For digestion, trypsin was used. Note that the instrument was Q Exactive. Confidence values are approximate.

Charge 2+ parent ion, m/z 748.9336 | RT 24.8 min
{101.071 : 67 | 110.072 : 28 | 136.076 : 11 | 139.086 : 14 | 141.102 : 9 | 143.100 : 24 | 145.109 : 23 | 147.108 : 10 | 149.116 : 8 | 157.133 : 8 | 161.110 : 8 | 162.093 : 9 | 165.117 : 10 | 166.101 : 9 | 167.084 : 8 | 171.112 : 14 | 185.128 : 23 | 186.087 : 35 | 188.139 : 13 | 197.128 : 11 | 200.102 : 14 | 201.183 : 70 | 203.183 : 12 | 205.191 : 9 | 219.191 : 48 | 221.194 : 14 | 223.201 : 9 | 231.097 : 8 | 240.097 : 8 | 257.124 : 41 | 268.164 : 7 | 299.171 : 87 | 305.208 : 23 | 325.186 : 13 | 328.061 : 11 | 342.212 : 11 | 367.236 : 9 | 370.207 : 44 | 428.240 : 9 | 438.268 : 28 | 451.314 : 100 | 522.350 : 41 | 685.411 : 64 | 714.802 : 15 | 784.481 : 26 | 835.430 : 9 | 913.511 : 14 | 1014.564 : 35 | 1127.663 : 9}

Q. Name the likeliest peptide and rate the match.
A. LGQALTEVYAK(itraq8)
Match probability: 99%

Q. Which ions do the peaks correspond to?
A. y_1 (451.314), y_2 (522.350), y_3 (685.411), y_4 (784.481), y_5 (913.511), y_6 (1014.564), y_7 (1127.663), b_2 (171.112), b_3 (299.171), b_4 (370.207), a_4 (342.212), int(GQA) (257.124), Q immonium (101.071), Y immonium (136.076), intact tag (305.208)